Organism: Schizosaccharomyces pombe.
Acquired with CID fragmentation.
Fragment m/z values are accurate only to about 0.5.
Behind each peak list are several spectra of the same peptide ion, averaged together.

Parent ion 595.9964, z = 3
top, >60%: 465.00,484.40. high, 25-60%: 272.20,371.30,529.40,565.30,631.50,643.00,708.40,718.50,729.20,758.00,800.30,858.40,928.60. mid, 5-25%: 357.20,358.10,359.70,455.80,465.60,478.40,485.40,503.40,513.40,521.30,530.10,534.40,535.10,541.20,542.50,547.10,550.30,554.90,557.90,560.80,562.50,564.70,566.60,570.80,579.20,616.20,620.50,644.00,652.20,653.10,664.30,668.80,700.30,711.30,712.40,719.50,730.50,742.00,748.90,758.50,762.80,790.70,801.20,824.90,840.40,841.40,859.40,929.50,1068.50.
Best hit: SVNDSIIEPISFIVPR
Assignment confidence: confident, 99%
Other contenders: none found
Modifications: none
Elemental formula: C81H132N20O25
Monoisotopic mass: 1784.9672 Da
Matched intensity: 52%
Bond coverage: 9 of 15
Source protein: Coronin-like protein crn1 (crn1, O13923)
Position in protein: 339-354
Taxon: Schizosaccharomyces pombe
Labelled peaks: [(272.20, "y2"), (371.30, "y3"), (484.40, "y4"), (631.50, "y5"), (718.50, "y6"), (359.70, "y6++"), (928.60, "y8"), (465.00, "y8++"), (529.40, "y9++"), (800.30, "y14++"), (858.40, "b8"), (478.40, "b9++"), (1068.50, "b10"), (535.10, "b10++"), (708.40, "b13++"), (758.00, "b14++"), (840.40, "b8-H2O"), (485.40, "y4 iso1"), (719.50, "y6 iso1"), (841.40, "b8-H2O iso1"), (859.40, "b8 iso1"), (929.50, "y8 iso1")]